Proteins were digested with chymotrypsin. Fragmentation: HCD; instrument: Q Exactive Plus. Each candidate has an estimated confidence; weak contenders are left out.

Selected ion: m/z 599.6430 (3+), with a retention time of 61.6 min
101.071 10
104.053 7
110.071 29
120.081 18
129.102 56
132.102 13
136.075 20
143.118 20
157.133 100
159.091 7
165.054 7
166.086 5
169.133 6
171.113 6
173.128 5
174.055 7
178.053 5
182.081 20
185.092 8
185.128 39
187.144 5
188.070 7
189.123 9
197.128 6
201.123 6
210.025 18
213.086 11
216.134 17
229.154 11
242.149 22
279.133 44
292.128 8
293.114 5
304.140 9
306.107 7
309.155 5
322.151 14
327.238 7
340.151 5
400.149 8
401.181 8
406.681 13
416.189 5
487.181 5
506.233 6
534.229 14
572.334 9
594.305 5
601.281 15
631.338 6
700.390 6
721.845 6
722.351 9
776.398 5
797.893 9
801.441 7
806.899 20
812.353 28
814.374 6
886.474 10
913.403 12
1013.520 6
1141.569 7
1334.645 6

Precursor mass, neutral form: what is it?
Taking the proton mass 1.00728 off the m/z and then multiplying by 3 gives 1795.907 Da.

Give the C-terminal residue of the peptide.
Tyrosine, symbol Y.

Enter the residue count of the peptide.
Residue count: 17.

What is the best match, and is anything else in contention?
ALGISKSVQTPDPSHPY
Match probability: 99%
Not ruled out: none

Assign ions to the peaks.
101.071 [imm. Q]; 110.071 [imm. H]; 136.075 [imm. Y]; 143.118 [int. LG-CO]; 157.133 [a2]; 171.113 [int. LG]; 173.128 [int. IS-CO]; 182.081 [y1]; 185.092 [int. PS]; 185.128 [b2]; 201.123 [int. IS]; 213.086 [int. PD]; 216.134 [int. SK]; 242.149 [b3]; 279.133 [y2]; 304.140 [int. PSH-H2O]; 322.151 [int. PSH]; 406.681 [y7++]; 416.189 [y3]; 534.229 [int. PDPSH]; 721.845 [y13++]; 722.351 [y13++ iso1]; 797.893 [y15-H2O++]; 806.899 [y15++]; 812.353 [y7]; 913.403 [y8]

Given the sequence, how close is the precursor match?
The calculated m/z equals 599.6441; accordingly, the error equals -1.8 ppm.

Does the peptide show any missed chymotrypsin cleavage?
The count is 1, after L2.

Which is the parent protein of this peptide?
Proton-coupled zinc antiporter SLC30A9, mitochondrial (SLC30A9, Q6PML9), residues 284 to 300.

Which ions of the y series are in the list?
y1, y2, y3, y7, y8, y13 and y15.